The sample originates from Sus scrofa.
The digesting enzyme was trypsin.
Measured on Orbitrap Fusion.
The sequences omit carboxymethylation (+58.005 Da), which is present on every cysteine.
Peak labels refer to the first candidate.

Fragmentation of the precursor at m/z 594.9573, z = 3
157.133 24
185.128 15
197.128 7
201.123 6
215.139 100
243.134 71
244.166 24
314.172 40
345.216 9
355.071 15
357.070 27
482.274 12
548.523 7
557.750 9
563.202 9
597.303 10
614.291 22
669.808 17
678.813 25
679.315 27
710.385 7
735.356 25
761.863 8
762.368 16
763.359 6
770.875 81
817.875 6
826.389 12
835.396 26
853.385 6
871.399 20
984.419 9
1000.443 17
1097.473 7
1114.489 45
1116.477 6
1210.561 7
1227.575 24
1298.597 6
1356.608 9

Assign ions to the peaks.
y2 (244.166); y3 (345.216); y4 (482.274); y5 (597.303); y6 (710.385); y7 (871.399); y8 (1000.443); y9 (1114.489); y9²⁺ (557.750); y10 (1227.575); y10²⁺ (614.291); y11 (1356.608); y11²⁺ (678.813); y12²⁺ (735.356); y13²⁺ (770.875); y14²⁺ (835.396); b2 (243.134); b3 (314.172); y7-H2O (853.385); y9-NH3 (1097.473); y10-NH3 (1210.561); y11-H2O²⁺ (669.808); y13-H2O²⁺ (761.863); y13-NH3²⁺ (762.368); y14-H2O²⁺ (826.389); a2 (215.139); internal AL-CO (157.133); internal AL (185.128); y11²⁺ 13C (679.315)

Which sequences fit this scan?
LEALELNECIDHTPK
Estimated probability: 99%

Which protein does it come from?
Glutathione S-transferase omega-1 (GSTO1, Q9N1F5), residues 184 to 198 (other genes whose proteins hold it: 3).